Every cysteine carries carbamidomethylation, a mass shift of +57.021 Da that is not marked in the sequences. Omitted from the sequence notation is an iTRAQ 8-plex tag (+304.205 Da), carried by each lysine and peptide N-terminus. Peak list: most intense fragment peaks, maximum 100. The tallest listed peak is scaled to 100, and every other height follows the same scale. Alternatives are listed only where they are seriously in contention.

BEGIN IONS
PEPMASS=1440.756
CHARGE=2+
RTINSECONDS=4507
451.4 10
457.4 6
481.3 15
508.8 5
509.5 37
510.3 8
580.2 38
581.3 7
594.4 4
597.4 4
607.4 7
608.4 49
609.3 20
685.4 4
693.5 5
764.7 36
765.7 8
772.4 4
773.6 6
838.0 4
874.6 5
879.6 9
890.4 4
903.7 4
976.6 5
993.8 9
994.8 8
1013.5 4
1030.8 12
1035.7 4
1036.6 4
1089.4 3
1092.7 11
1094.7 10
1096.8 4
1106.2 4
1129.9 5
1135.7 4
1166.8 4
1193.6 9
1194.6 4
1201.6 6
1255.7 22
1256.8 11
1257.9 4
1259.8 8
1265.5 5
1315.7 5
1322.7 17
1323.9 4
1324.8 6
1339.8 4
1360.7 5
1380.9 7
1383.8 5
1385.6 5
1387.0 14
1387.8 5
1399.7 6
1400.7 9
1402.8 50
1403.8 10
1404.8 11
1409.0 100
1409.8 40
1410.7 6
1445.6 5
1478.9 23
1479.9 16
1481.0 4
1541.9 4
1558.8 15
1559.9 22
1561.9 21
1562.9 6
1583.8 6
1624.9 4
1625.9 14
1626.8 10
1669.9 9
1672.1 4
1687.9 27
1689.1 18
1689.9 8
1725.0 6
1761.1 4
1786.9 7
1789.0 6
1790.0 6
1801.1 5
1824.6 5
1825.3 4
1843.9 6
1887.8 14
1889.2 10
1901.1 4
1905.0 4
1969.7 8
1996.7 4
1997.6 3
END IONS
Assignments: 451.4 y1 +K, 693.5 y3 +LE, 764.7 y4 +A, 879.6 y5 +D, 1092.7 y7 +VN, 1255.7 y8 +Y, 1402.8 y9 +F, 1558.8 y11 +GV, 1687.9 y12 +E, 509.5 b2 +GF, 608.4 b3 +V, 1094.7 b7, 1193.6 b8 +V, 1322.7 b9 +E, 1478.9 b11 +GV, 1625.9 b12 +F, 1789.0 b13 +Y, 976.6 y6-NH3, 1541.9 y11-NH3, 1669.9 y12-H2O, 481.3 a2, 580.2 y2 or a3, 510.3 b2+i, 609.3 b3+i, 765.7 y4+i, 1194.6 b8+i, 1256.8 y8+i, 1323.9 b9+i, 1403.8 y9+i, 1479.9 b11+i, 1626.8 b12+i, 1689.1 y12+i, 1790.0 b13+i
Rank 1: GFVPNM(+15.99)QVEGVFYVNDALEK
Match confidence: 99%
Mods: oxidation on M6; Chemical formula: C117[13C]14H202N30[15N]2O38S; Bond coverage: 12 of 19; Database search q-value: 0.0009; Residues the ladder does not order: G1-F2, P4-Q7, G10-V11, V14-N15, L18-E19

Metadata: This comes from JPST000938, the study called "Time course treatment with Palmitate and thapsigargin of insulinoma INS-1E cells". Taxonomy: Rattus rattus. Recorded for this sample: material: INS-1E insulinoma cells; strain: INS-1E. Proteolytic enzyme: trypsin. Instrument: LTQ Orbitrap Velos, CID. Fragment tolerance: 0.5 m/z.